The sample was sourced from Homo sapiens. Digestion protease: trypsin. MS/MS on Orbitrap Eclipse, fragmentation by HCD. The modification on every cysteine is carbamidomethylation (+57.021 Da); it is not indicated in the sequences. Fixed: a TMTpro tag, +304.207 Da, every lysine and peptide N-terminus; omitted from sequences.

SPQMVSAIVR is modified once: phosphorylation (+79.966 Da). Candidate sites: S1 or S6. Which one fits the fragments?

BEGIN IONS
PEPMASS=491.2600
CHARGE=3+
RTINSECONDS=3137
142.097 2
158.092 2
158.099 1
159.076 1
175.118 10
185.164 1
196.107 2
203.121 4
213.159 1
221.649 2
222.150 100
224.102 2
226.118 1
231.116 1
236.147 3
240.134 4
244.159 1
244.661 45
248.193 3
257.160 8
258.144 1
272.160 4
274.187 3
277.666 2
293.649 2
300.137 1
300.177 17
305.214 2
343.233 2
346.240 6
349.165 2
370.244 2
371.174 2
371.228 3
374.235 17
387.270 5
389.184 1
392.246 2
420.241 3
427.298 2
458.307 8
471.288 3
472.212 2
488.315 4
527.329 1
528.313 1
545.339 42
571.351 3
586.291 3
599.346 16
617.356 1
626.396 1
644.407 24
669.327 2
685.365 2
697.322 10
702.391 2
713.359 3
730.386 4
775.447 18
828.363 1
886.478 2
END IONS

The peptide is S[Phospho]PQMVSAIVR; the site is S1. Compatible with y5 at 545.339, y6 at 644.407 and y7 at 775.447: S1. Not compatible: S6.

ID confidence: 0.99
Identified fragments: {"158.09": "y1-NH3", "175.12": "y1", "240.13": "internal VSA-H2O", "257.16": "y2-NH3", "258.14": "internal VSA", "272.16": "internal SAI", "274.19": "y2", "305.21": "tag ion", "370.24": "y3-NH3", "371.23": "internal VSAI", "387.27": "y3", "389.18": "internal MVSA", "458.31": "y4", "471.29": "b2-H3PO4", "472.21": "b1", "527.33": "y5-H2O", "528.31": "y5-NH3", "545.34": "y5", "599.35": "b3-H3PO4", "626.40": "y6-H2O", "644.41": "y6", "669.33": "a3", "697.32": "b3", "730.39": "b4-H3PO4", "775.45": "y7", "828.36": "b4", "886.48": "y8-NH3"}